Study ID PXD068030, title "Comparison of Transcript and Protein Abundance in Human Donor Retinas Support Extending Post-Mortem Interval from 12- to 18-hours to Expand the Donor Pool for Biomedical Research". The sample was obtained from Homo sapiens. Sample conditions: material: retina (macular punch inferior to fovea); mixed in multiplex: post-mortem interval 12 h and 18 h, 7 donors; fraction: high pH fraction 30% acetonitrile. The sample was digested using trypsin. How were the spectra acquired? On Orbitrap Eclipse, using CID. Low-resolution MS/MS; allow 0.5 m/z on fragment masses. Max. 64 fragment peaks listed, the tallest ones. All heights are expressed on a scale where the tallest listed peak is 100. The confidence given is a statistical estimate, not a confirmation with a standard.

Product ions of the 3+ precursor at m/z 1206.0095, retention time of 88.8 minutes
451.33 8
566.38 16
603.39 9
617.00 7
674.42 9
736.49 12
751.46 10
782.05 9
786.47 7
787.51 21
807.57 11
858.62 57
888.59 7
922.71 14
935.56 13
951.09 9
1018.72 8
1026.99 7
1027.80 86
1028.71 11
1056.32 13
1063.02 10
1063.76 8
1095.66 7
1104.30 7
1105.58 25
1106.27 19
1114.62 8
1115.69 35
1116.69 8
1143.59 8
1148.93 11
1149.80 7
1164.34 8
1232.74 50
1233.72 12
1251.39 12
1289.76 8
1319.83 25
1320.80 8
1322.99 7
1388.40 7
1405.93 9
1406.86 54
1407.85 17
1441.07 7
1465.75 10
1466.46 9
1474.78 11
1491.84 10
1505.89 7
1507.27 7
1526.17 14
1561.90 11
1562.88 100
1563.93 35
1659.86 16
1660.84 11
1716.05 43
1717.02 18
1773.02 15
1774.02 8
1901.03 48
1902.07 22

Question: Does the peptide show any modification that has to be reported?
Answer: Yes, specifically a TMTpro tag on the N-terminus and a TMTpro tag on K30.

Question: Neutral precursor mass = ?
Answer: In daltons, 3615.007, from (m/z − 1.00728) × 3.

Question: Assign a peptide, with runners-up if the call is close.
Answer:
1) [TMTpro]-NAIAITNISSSDAPLQPLVSSPSLQAAVDK[TMTpro] (confidence 0.99)

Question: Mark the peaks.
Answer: b13 = 1562.88; y17++ = 1027.80; y14++ = 858.62; y11 = 1406.86; y9 = 1232.74; b16 = 1901.03; y14 = 1716.05; b8 = 1115.69; b19++ = 1105.58; y10 = 1319.83; b16 13C = 1902.07; b5 = 787.51; y14 13C = 1717.02; y11 13C = 1407.85; y2 = 566.38; b14 = 1659.86; b15 = 1773.02; b28++ = 1526.17; y15++ = 922.71; y6 = 935.56; b18++ = 1056.32; y22++ = 1251.39; y9 13C = 1233.72; y4 = 736.49; y5 = 807.57; b14 13C = 1660.84; b12-NH3 = 1474.78; y18++ = 1063.02; b12 = 1491.84; b3 = 603.39; b13++ = 782.05; b4 = 674.42; b16++ = 951.09; b15 13C = 1774.02; b10 = 1289.76; y10 13C = 1320.80; y1 = 451.33; y17-H2O++ = 1018.72; y20++ = 1164.34; b8 13C = 1116.69; y12 = 1505.89; b6 = 888.59; b26++ = 1441.07; y9++ = 617.00; y27++ = 1507.27

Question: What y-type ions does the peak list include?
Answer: y1, y2, y4, y5, y6, y9, y10, y11, y12, y14, y15, y17, y18, y20, y22 and y27.

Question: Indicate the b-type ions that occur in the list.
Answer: b3, b4, b5, b6, b8, b10, b12, b13, b14, b15, b16, b18, b19, b26 and b28.

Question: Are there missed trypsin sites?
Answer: No.

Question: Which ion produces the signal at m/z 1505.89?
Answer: That peak, m/z 1505.89, is y12: the last 12 residues (VSSPSLQAAVDK), charge 1+.